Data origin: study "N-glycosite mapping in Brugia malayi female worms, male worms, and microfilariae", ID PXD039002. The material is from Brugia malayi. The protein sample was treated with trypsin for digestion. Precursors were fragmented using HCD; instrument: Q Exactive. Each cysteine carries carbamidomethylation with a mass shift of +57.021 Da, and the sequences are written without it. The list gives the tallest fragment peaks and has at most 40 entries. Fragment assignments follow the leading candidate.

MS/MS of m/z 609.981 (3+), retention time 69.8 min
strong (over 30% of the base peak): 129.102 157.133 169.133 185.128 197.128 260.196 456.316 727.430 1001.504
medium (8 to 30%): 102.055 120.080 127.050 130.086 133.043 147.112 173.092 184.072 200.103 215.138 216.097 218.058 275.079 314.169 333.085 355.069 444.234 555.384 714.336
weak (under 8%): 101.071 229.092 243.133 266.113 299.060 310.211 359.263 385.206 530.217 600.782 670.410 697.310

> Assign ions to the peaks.
y1 +K 147.112
y2 +L 260.196
y3 +V 359.263
y4 +P 456.316
y5 +V 555.384
y6 +D 670.410
y7 +G 727.430
y8²⁺ +C 444.234
y10 +GG 1001.504
b2 +AL 185.128
b3 +E 314.169
b4 +A 385.206
b7 +TNN 714.336
y1-H2O 129.102
y1-NH3 130.086
b7-NH3 697.310
a2 157.133
internal-VP-CO 169.133
internal-AT 173.092
internal-VP 197.128
internal-LE-CO 215.138
internal-TN 216.097
internal-GC 218.058
internal-NN 229.092
internal-LE 243.133
internal-GGC 275.079
internal-PVL 310.211
internal-CGD 333.085
immonium E 102.055
immonium C(cam) 133.043

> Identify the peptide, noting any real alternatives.
ALEATNNIGGCGDVPVLK (99%)

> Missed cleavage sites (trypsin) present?
The peptide contains none.

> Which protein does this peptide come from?
Bm9133 (Bm9133, A0A0J9XLH0), residues 43 to 60; number of other genes with the same peptide: 1.